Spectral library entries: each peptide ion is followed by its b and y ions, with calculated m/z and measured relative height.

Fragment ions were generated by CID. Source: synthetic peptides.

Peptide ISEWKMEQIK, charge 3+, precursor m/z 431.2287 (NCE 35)
201.123 8 b2
324.673 2 y5++
388.255 2 y3
452.715 6 b7++
481.760 15 y7++
516.245 1 b4
517.298 2 y4
546.281 40 y8++
589.797 100 y9++
648.339 3 y5

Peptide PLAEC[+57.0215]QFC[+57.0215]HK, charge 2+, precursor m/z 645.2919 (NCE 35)
211.144 14 b2
282.181 14 b3
284.172 6 y2
411.224 21 b4
440.184 9 y6++
444.202 21 y3
504.705 6 y7++
540.224 100 y8++
571.254 9 b5
572.239 21 b9++
591.271 38 y4
596.766 49 y9++
699.313 10 b6
719.329 14 y5
846.381 17 b7
879.360 64 y6
1006.412 10 b8
1008.403 38 y7
1079.440 71 y8
1143.471 16 b9
1192.524 4 y9

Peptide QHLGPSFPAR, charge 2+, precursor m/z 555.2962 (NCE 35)
343.209 20 y3
379.209 20 b3
490.277 80 y4
491.267 40 y9++
674.362 60 y6
731.383 80 y7
844.468 100 y8

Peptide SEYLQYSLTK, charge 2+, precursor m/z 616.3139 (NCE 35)
217.082 30 b2
248.160 11 y2
361.245 12 y3
380.145 49 b3
448.277 40 y4
493.229 30 b4
508.277 50 y8++
572.798 2 y9++
611.340 23 y5
739.398 78 y6
784.351 21 b6
852.483 59 y7
871.383 8 b7
984.467 7 b8
1015.546 100 y8
1085.515 7 b9

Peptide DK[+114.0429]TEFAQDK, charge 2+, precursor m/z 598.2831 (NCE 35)
262.140 12 y2
294.635 2 b4++
358.172 29 b2
390.198 9 y3
459.220 14 b3
461.235 27 y4
525.230 1 b8++
540.770 51 y8++
588.262 8 b4
608.304 29 y5
735.331 12 b5
737.346 28 y6
806.368 8 b6
838.394 100 y7
934.427 11 b7
1049.453 8 b8

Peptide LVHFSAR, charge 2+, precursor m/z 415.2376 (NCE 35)
213.160 3 b2
309.161 100 y5++
333.188 5 y3
350.219 10 b3
358.696 25 y6++
480.257 18 y4
497.287 1 b4
617.315 17 y5

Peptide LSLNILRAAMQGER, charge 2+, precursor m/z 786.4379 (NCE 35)
314.207 3 b3
361.183 10 y3
381.682 3 y7++
428.250 15 b4
459.732 5 y8++
476.801 3 b9++
489.242 13 y4
516.274 5 y9++
541.334 15 b5
542.321 5 b10++
572.816 13 y10++
620.282 33 y5
629.838 10 y11++
634.861 3 b12++
654.419 8 b6
686.380 26 y12++
691.319 41 y6
699.382 8 b13++
729.896 15 y13++
762.356 100 y7
810.520 28 b7
881.557 15 b8
918.457 8 y8
952.594 38 b9
1031.542 8 y9
1083.634 41 b10
1144.625 5 y10
1211.693 36 b11
1268.714 13 b12
1397.757 87 b13

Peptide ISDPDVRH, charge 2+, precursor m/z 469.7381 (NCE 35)
156.077 6 y1
201.123 11 b2
312.178 62 y2
316.150 28 b3
369.680 61 y6++
392.203 6 b7++
411.246 23 y3
413.203 39 b4
526.273 4 y4
528.230 6 b5
623.326 100 y5
627.298 2 b6
738.353 30 y6
783.400 14 b7
825.385 13 y7